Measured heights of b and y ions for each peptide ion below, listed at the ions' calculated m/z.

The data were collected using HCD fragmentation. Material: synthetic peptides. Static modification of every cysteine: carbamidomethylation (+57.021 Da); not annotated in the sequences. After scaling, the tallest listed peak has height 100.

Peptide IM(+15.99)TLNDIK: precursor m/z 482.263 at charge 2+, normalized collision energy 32
147.113   61 = y1+
260.197   80 = y2+
261.127   40 = b2+
362.174   14 = b3+
375.224   14 = y3+
425.721   7 = y7++
489.267   23 = y4+
589.301   8 = b5+
602.351   19 = y5+
703.398   100 = y6+
817.412   5 = b7+
850.434   51 = y7+

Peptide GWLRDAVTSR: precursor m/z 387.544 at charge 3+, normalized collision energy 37
175.119   81 = y1+
244.108   31 = b2+
262.151   27 = y2+
357.192   1 = b3+
363.199   92 = y3+
402.720   20 = y7++
459.262   100 = y8++
462.267   22 = y4+
513.293   10 = b4+
533.304   33 = y5+
552.301   4 = y9++
628.320   35 = b5+
648.331   37 = y6+
699.357   15 = b6+
804.432   7 = y7+

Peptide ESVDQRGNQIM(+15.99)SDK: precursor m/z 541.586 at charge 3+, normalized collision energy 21
147.113   2 = y1+
217.082   6 = b2+
248.607   1 = y4++
262.140   1 = y2+
305.149   3 = y5++
349.172   12 = y3+
369.179   6 = y6++
426.200   3 = y7++
454.711   3 = y8++
496.207   32 = y4+
532.761   45 = y9++
596.791   43 = y10++
609.291   27 = y5+
637.793   4 = b11++
654.304   100 = y11++
703.838   29 = y12++
737.350   10 = y6+
747.354   8 = y13++
851.393   2 = y7+
908.414   3 = y8+

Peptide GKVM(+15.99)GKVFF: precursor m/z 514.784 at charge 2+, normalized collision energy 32
166.086   53 = y1+
186.124   100 = b2+
285.192   35 = b3+
309.176   1 = b6++
313.155   67 = y2+
358.710   9 = b7++
412.223   2 = y3+
422.225   10 = y7++
432.228   70 = b4+
486.273   13 = y8++
489.249   4 = b5+
540.318   4 = y4+
597.340   27 = y5+
617.344   26 = b6+
716.412   37 = b7+
744.375   31 = y6+
843.443   29 = y7+
863.481   13 = b8+

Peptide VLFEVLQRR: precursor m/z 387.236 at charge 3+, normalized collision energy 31
175.119   18 = y1+
213.160   6 = b2+
286.685   2 = y4++
336.219   16 = y5++
400.741   12 = y6++
459.279   1 = y3+
474.275   100 = y7++
530.817   46 = y8++
572.363   2 = y4+
671.431   4 = y5+
800.474   2 = y6+

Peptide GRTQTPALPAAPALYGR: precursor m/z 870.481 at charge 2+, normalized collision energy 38
175.119   22 = y1+
214.130   16 = b2+
232.140   13 = y2+
315.178   9 = b3+
395.204   10 = y3+
413.233   4 = b8++
443.236   6 = b4+
458.256   1 = y9++
461.759   9 = b9++
497.277   7 = b10++
508.288   5 = y4+
532.796   7 = b11++
544.284   10 = b5+
579.325   3 = y5+
581.322   3 = b12++
641.337   1 = b6+
676.378   25 = y6+
712.374   12 = b7+
747.415   9 = y7+
818.452   6 = y8+
825.458   41 = b8+
915.505   100 = y9+
993.548   13 = b10+
1028.589   16 = y10+
1064.585   32 = b11+
1099.626   10 = y11+
1196.679   73 = y12+
1232.675   9 = b13+
1297.726   9 = y13+
1345.759   4 = b14+
1425.785   4 = y14+
1508.822   1 = b15+
1526.833   8 = y15+
1565.844   4 = b16+

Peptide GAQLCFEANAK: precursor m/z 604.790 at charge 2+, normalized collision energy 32
129.066   33 = b2+
147.113   10 = y1+
218.150   12 = y2+
257.124   76 = b3+
332.193   22 = y3+
370.208   12 = b4+
403.230   29 = y4+
420.189   8 = y7++
476.731   2 = y8++
530.239   1 = b5+
532.273   32 = y5+
540.761   2 = y9++
679.341   53 = y6+
806.350   4 = b7+
839.372   100 = y7+
952.456   71 = y8+
1080.514   5 = y9+

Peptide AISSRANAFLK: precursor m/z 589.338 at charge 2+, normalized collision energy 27
147.113   43 = y1+
185.128   11 = b2+
260.197   28 = y2+
386.209   7 = b8++
407.265   9 = y3+
497.277   10 = y9++
700.374   6 = b7+
771.411   30 = b8+
918.479   85 = b9+
993.548   25 = y9+
1031.563   100 = b10+

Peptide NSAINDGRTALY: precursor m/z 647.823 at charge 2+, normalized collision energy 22
182.081   34 = y1+
202.082   64 = b2+
273.119   80 = b3+
295.165   39 = y2+
366.202   2 = y3+
386.203   42 = b4+
455.225   2 = y8++
465.225   9 = b9++
467.250   4 = y4+
500.246   8 = b5+
500.744   69 = b10++
511.767   5 = y9++
547.285   11 = y10++
557.286   69 = b11++
590.801   6 = y11++
615.273   8 = b6+
623.351   3 = y5+
680.373   20 = y6+
795.400   21 = y7+
828.396   7 = b8+
909.442   100 = y8+
929.444   4 = b9+
1000.481   47 = b10+
1022.527   49 = y9+
1093.564   26 = y10+
1113.565   15 = b11+
1180.596   1 = y11+

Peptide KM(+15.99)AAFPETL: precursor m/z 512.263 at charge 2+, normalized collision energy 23
132.102   24 = y1+
233.150   70 = y2+
276.138   2 = b2+
331.670   6 = b6++
347.175   2 = b3+
362.192   2 = y3+
396.191   17 = b7++
418.212   11 = b4+
446.715   28 = b8++
459.245   42 = y4+
565.280   81 = b5+
606.313   6 = y5+
662.333   5 = b6+
791.376   100 = b7+
892.423   32 = b8+

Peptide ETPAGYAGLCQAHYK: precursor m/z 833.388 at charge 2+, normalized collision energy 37
147.113   15 = y1+
231.098   11 = b2+
310.176   36 = y2+
328.150   7 = b3+
447.235   48 = y3+
460.226   21 = y7++
518.272   35 = y4+
524.256   9 = y9++
646.331   19 = y5+
718.343   15 = y13++
806.361   44 = y6+
919.445   27 = y7+
976.467   100 = y8+
1047.504   84 = y9+
1210.567   23 = y10+
1267.589   62 = y11+
1338.626   37 = y12+
1435.679   15 = y13+